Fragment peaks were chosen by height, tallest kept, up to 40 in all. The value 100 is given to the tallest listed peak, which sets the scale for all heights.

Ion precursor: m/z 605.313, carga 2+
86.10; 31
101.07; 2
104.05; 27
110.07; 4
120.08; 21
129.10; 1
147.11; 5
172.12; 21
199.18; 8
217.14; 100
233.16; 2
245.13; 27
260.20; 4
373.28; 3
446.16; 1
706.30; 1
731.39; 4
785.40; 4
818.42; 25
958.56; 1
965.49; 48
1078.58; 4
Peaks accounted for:
  86.10 imm. L/I
  104.05 imm. M
  120.08 imm. F
  129.10 y1-18
  147.11 y1
  217.14 a2
  245.13 b2
  260.20 y2
  373.28 y3
  731.39 y6
  818.42 y7
  965.49 y8
  1078.58 y9
Candidate: MLFSNDEILK
Estimated confidence: very strong
PTMs: none
Share of listed intensity explained: 87%

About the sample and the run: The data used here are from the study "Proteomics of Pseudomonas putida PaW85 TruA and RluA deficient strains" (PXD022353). Material from Pseudomonas putida KT2440 was analysed. Conditions of this sample: strain: PaW85 (KT2440 isogenic); material: whole cells; genotype: wild type; medium: M9 glucose + casamino acids; time: mid-log phase. The enzyme used for digestion was trypsin. The mass spectrometer used for acquisition was LTQ Orbitrap XL.